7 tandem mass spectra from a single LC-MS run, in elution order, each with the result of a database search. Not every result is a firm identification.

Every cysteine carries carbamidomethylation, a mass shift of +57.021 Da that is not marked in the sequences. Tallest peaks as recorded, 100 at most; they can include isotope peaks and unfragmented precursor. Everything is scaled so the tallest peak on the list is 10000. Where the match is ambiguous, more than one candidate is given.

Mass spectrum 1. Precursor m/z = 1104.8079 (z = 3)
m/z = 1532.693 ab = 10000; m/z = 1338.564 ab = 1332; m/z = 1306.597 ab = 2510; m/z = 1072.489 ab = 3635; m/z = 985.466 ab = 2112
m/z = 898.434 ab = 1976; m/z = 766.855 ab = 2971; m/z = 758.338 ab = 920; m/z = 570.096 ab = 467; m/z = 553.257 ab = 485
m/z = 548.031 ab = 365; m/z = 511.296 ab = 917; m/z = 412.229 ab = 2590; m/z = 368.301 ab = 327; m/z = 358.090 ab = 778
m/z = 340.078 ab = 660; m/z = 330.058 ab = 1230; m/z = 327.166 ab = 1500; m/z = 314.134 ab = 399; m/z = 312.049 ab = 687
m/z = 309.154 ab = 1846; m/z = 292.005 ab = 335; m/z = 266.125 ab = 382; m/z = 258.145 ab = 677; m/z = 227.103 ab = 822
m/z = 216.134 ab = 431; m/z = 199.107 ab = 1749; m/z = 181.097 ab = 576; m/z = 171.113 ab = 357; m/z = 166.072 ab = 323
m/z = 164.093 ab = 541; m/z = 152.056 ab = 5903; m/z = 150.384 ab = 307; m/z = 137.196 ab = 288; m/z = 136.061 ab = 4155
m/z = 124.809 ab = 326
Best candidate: TNSDSALHQSTMT[Phospho]PTQPESFSSGSQDVHQK 20% or TNSDS[Phospho]ALHQSTMTPTQPESFSSGSQDVHQK 10% or TNS[Phospho]DSALHQSTMTPTQPESFSSGSQDVHQK 10% or TNSDSALHQS[Phospho]TMTPTQPESFSSGSQDVHQK 5%
Localization is not certain.
Marked peaks (top candidate):
* 171.11 = PT-CO internal
* 181.10 = PT-H2O internal
* 199.11 = PT internal
* 227.10 = PE internal
* 258.15 = y2-NH3
* 266.13 = HQ internal
* 309.15 = PTQ-H2O internal
* 314.13 = PES internal
* 327.17 = PTQ internal
* 412.23 = y3
* 511.30 = y4
* 553.26 = PTQPE internal
* 758.34 = y14-NH3++
* 766.86 = y14++
* 898.43 = y8
* 985.47 = y9
* 1072.49 = y10
* 1306.60 = y12
* 1532.69 = y14

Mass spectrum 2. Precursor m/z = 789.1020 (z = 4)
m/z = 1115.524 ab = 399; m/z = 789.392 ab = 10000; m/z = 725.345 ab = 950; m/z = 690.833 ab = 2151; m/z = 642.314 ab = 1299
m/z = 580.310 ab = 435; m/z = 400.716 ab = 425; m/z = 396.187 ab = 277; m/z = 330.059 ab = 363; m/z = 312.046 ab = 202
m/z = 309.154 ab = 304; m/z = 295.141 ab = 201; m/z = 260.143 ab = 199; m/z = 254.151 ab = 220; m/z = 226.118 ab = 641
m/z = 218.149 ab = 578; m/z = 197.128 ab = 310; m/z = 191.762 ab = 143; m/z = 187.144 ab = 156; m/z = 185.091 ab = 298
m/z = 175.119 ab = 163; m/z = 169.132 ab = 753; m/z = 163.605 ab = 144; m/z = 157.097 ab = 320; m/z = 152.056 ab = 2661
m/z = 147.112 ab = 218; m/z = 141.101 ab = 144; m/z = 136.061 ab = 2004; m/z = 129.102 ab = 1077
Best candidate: S[Phospho]PQTLAPVGEDAMKTPS[Phospho]PAAEDAREPEAK 45% or SPQT[Phospho]LAPVGEDAMKTPS[Phospho]PAAEDAREPEAK 25% or SPQTLAPVGEDAMKT[Phospho]PS[Phospho]PAAEDAREPEAK 10%
Localization is not certain.
Organism: Homo sapiens
Marked peaks (top candidate):
* 129.10 = y1-H2O
* 147.11 = y1
* 218.15 = y2
* 295.14 = b3-H3PO4
* 396.19 = y11+++
* 400.72 = y7++
* 580.31 = b6-H3PO4
* 642.31 = y12++
* 725.35 = y14-H3PO4++
* 1115.52 = y10

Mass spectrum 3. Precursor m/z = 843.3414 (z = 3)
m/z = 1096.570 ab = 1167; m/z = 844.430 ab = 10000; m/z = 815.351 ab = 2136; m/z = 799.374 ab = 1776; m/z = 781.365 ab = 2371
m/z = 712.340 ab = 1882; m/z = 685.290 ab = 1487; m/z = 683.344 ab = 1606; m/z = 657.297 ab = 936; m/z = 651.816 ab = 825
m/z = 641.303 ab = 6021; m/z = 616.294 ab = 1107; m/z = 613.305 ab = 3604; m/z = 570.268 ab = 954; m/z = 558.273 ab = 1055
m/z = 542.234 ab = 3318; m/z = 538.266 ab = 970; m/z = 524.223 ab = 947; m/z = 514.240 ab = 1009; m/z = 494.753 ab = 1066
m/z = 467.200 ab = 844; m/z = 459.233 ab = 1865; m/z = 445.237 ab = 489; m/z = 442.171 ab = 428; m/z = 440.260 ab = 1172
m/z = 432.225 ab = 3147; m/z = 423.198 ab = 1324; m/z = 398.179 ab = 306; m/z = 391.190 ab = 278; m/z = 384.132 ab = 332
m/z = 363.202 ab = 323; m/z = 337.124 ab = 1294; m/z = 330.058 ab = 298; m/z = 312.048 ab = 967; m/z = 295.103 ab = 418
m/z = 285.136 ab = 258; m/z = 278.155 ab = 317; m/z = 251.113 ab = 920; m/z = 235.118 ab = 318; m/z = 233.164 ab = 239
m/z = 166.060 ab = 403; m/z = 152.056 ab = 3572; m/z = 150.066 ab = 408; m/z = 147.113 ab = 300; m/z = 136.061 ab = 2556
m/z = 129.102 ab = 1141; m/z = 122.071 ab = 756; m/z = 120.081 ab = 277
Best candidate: DGLHFLPHASSS[Phospho]AQSPCGS[Phospho]PGMK 35% or DGLHFLPHASSSAQS[Phospho]PCGS[Phospho]PGMK 30% or DGLHFLPHASS[Phospho]SAQSPCGS[Phospho]PGMK 25% or DGLHFLPHAS[Phospho]SSAQSPCGS[Phospho]PGMK 5%
Localization is not certain.
Organism: Homo sapiens
Marked peaks (top candidate):
* 120.08 = immonium F
* 129.10 = y1-H2O
* 147.11 = y1
* 278.16 = y2
* 423.20 = b4
* 432.23 = y4
* 459.23 = b8++
* 494.75 = b9++
* 538.27 = b10++
* 558.27 = y6-H3PO4
* 570.27 = b5
* 616.29 = b12-H3PO4++
* 651.82 = b13-H3PO4++
* 683.34 = b6
* 815.35 = y8-H3PO4

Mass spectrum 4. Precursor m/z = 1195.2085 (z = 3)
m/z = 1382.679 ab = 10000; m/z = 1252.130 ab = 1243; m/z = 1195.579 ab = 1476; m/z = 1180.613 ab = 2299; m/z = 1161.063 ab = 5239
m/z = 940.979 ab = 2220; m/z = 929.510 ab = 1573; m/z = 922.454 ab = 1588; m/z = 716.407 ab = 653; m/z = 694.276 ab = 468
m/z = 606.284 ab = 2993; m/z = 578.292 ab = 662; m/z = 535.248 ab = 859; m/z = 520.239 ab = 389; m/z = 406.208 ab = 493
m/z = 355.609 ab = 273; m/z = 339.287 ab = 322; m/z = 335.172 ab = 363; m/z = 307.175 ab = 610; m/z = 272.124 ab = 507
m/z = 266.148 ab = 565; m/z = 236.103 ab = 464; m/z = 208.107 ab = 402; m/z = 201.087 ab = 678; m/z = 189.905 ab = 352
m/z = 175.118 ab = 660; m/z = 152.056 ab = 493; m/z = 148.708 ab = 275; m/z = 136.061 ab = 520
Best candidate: AEASS[Phospho]PVPYLS[Phospho]PETNPASSTSAVNHNVNLTNVR 60% or AEAS[Phospho]SPVPYLS[Phospho]PETNPASSTSAVNHNVNLTNVR 10% or AEASS[Phospho]PVPYLSPET[Phospho]NPASSTSAVNHNVNLTNVR 10%
Localization is not certain.
Marked peaks (top candidate):
* 175.12 = y1
* 201.09 = b2
* 272.12 = b3
* 716.41 = y6
* 929.51 = y8
* 940.98 = y18++
* 1180.61 = y10
* 1382.68 = y26-H3PO4++

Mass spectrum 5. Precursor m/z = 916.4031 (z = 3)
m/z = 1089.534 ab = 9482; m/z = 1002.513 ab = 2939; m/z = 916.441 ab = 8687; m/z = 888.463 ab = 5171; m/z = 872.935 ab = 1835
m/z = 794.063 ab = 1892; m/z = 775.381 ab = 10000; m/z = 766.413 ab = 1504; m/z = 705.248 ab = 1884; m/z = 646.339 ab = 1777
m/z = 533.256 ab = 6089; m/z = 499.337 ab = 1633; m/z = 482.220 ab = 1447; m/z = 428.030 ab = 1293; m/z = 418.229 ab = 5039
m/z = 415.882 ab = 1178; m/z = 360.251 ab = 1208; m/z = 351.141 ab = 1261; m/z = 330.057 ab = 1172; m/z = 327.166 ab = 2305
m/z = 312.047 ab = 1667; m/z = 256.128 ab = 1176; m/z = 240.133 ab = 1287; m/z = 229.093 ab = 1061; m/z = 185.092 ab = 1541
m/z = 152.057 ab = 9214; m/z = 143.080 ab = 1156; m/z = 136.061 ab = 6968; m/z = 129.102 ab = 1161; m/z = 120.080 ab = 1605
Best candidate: MTNNEDSLS[Phospho]PTSSTLSNLELDAAEK 55% or MTNNEDSLSPTSS[Phospho]TLSNLELDAAEK 15% or MTNNEDSLSPTS[Phospho]STLSNLELDAAEK 10% or MTNNEDSLSPTSST[Phospho]LSNLELDAAEK 5%
Localization is not certain.
Marked peaks (top candidate):
* 129.10 = y1-H2O
* 143.08 = AA internal
* 229.09 = NN internal
* 418.23 = y4
* 533.26 = y5
* 646.34 = y6
* 705.25 = b6
* 775.38 = y7
* 872.94 = y17-H3PO4++
* 888.46 = y8
* 1002.51 = y9
* 1089.53 = y10

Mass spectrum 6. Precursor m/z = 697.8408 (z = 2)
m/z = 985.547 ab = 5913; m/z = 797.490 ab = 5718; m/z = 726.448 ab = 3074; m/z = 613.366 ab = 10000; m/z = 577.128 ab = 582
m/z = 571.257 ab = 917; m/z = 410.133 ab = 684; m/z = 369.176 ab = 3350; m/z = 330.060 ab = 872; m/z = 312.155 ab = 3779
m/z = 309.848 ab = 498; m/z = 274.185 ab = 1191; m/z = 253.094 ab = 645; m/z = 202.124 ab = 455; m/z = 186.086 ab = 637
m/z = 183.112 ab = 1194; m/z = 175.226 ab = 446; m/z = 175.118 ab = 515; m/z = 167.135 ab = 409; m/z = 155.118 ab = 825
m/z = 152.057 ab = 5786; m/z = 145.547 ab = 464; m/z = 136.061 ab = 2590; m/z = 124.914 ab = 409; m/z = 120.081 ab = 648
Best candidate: S[Phospho]LEGMALPLEVR 99%
Formula: C57H100N15O21PS
Theoretical neutral mass: 1393.6677 Da
Organism: Homo sapiens
Stretches of unproven order: S1-E3, G4-M5, P8-E10
Marked peaks:
* 175.12 = y1
* 183.11 = b2-H3PO4
* 253.09 = a2
* 274.19 = y2
* 312.16 = b3-H3PO4
* 369.18 = b4-H3PO4
* 410.13 = b3
* 571.26 = b6-H3PO4
* 613.37 = y5
* 726.45 = y6
* 797.49 = y7
* 985.55 = y9

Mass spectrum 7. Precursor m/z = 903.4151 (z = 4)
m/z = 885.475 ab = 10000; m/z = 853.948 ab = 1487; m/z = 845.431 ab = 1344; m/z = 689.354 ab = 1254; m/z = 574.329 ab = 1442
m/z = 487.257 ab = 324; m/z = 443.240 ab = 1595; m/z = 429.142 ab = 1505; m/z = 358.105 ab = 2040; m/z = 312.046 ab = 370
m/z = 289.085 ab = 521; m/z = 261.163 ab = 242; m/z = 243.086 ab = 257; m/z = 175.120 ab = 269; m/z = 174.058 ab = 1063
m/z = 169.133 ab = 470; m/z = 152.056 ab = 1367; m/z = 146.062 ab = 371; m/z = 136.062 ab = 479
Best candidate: [Acetyl]-MDS[Phospho]AGQDINLNSPNKGLLSDSMTDVPVDTGVAAR 35% or [Acetyl]-MDSAGQDINLNS[Phospho]PNKGLLSDSMTDVPVDTGVAAR 15%
Localization is not certain.
Marked peaks (top candidate):
* 146.06 = a1
* 174.06 = b1
* 175.12 = y1
* 289.09 = b2
* 358.11 = b3-H3PO4
* 429.14 = b4-H3PO4
* 443.24 = y9++
* 574.33 = y6
* 689.35 = y7
* 885.48 = y9

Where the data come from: The sample was sourced from Homo sapiens. Sample details: material: cancer cell line. Enzymatic digestion was performed using trypsin. Run on Q Exactive Plus.